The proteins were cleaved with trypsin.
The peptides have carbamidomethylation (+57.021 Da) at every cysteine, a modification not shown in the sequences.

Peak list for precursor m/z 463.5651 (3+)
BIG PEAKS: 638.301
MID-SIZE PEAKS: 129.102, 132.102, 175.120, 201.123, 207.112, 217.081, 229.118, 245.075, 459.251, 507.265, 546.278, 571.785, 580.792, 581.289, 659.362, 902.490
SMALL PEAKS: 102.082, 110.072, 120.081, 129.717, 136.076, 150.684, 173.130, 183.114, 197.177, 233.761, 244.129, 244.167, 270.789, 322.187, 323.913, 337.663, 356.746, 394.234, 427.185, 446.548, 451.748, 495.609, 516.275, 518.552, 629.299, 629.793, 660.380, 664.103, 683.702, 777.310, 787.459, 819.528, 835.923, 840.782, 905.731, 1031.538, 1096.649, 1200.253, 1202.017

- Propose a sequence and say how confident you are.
  LDEEDKLSHFR
Posterior probability: 99%

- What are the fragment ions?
  110.07 imm H | 120.08 imm F | 175.12 y1 | 201.12 a2 | 217.08 DE-CO internal | 229.12 b2 | 244.13 DK internal | 245.08 DE internal | 322.19 y2 | 394.23 y6++ | 451.75 y7++ | 459.25 y3 | 507.27 y8-H2O++ | 516.28 y8++ | 546.28 y4 | 571.79 y9-H2O++ | 580.79 y9++ | 581.29 y9++ M+1 | 629.30 y10-H2O++ | 629.79 y10-NH3++ | 638.30 y10++ | 659.36 y5 | 787.46 y6 | 902.49 y7 | 1031.54 y8

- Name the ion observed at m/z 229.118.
  Peak at m/z 229.118, assigned b2: the first 2 residues (LD), charge 1+.

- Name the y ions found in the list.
  y1, y2, y3, y4, y5, y6, y7, y8, y9 and y10.